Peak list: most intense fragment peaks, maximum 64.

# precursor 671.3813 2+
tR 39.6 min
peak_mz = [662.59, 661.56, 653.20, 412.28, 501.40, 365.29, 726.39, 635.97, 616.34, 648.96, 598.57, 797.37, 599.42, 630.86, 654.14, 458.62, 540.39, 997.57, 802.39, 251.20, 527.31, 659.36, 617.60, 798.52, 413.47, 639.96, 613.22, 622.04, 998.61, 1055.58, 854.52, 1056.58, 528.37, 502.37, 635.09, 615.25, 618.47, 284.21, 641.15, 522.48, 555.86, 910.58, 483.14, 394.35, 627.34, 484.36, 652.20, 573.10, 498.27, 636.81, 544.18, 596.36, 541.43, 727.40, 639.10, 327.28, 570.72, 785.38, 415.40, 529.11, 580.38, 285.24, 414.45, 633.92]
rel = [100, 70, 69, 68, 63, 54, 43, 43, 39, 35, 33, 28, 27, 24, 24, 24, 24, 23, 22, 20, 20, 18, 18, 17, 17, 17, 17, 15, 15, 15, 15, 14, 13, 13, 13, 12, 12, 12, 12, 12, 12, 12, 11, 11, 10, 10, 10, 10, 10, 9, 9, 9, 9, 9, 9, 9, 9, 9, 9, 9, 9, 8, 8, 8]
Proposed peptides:
1) [+57.0215]-SSISLAWKPPAK, probability 75%
Neutral mass: 1340.748 Da
Peak labels:
412.28,y4
413.47,y4 13C
527.31,b5-H2O
540.39,y5
541.43,y5 13C
555.86,y10^2+
598.57,b11^2+
616.34,b6
662.59,prec-H2O^2+
726.39,y6
727.40,y6 13C
797.37,y7
798.52,y7 13C
802.39,b7
910.58,y8
997.57,y9
998.61,y9 13C

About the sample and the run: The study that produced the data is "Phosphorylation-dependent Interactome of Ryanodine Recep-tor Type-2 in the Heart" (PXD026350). The sample is from Mus musculus. Sample conditions: material: heart ventricle lysate; treatment: anti-RyR2 antibody. Digestion of the proteins employed trypsin. MS2 spectra: CID, acquired on LTQ Orbitrap Discovery. The fragment scans are low resolution (about ±0.5 m/z).